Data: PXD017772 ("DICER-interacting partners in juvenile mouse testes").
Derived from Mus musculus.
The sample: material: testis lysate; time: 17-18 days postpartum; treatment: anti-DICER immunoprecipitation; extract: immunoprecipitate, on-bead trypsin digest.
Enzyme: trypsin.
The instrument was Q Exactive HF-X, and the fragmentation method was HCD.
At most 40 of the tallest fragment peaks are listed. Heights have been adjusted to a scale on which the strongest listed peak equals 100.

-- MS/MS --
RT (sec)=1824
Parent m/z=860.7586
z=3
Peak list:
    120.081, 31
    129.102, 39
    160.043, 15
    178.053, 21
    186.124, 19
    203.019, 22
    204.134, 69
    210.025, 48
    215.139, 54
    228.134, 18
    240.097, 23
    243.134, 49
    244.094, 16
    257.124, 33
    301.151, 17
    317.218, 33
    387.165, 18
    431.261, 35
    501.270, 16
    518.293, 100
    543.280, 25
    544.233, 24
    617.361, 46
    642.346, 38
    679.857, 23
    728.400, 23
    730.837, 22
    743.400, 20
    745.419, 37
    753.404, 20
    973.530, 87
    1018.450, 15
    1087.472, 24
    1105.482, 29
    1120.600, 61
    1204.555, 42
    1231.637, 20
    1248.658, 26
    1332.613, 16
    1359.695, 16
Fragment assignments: y2+ 204.134, y3+ 317.218, y4+ 431.261, y5+ 518.293, y6+ 617.361, y7+ 745.419, y9+ 973.530, y10+ 1120.600, y11+ 1248.658, b2+ 243.134, b5+ 543.280, b6+ 642.346, b7+ 743.400, b9+ 1018.450, b10+ 1105.482, b11+ 1204.555, b12+ 1332.613, b13++ 730.837, y1-H2O+ 129.102, y2-H2O+ 186.124, y5-NH3+ 501.270, y7-NH3+ 728.400, y11-NH3+ 1231.637, y12-NH3+ 1359.695, y12-H2O++ 679.857, b10-H2O+ 1087.472, a2+ 215.139, int VQ 228.134, int DQ 244.094, int QQ 257.124, int DGK 301.151, immonium F 120.081
Ranked matches:
- LEDGKVTC(cam)DSVQQFLDQVSNLGK: 99%
Formula: C109H178N30O40S
Monoisotopic mass: 2579.2537 Da
Mass error: +0.1 ppm
Share of listed intensity explained: 85%
Protein: Nephrocystin-3 (Nphp3, Q7TNH6)
Residues: 394-416
Neutral mass: 2579.254 Da